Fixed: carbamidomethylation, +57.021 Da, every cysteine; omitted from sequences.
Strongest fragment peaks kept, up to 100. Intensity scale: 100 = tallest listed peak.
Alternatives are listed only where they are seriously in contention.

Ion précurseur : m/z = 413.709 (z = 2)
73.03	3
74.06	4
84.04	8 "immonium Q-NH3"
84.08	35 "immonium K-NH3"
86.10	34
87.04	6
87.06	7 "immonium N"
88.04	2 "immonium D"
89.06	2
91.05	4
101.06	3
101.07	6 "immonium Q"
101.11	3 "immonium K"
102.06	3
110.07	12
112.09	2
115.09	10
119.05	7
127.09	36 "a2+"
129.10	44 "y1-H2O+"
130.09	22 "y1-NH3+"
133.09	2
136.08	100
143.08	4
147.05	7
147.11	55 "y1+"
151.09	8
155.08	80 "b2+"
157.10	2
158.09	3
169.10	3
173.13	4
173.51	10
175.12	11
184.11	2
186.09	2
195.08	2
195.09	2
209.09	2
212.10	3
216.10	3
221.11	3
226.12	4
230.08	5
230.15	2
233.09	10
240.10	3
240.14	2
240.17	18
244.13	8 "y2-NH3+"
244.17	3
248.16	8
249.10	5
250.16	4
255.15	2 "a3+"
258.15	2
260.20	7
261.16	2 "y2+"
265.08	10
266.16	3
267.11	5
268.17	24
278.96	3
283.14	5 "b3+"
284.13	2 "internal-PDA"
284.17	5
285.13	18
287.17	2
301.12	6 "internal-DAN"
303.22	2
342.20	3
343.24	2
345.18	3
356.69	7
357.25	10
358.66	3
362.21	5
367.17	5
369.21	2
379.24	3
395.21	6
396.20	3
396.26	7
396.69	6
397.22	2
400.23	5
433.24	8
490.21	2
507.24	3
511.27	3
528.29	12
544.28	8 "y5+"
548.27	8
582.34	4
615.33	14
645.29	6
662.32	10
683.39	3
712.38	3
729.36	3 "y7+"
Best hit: PGQPDANK, probability 95%
Mods: none
Chemical formula: C34H55N11O13
Calculated mass: 825.3981 Da
Matched intensity: 37%
Cleavages seen: 5 of 7
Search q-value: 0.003
Protein match: Casein kinase I homolog 2 (YCK2, P23292)
Residues: 206-213
Taxon: Saccharomyces cerevisiae
Stretches of unproven order: P4-A6

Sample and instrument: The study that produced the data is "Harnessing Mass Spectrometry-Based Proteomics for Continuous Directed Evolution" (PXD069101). Sample: Saccharomyces cerevisiae. The sample: method: nano C18 LC, Orbitrap Fusion DDA, label-free. The peptides result from digestion with trypsin. Precursor fragmentation: HCD.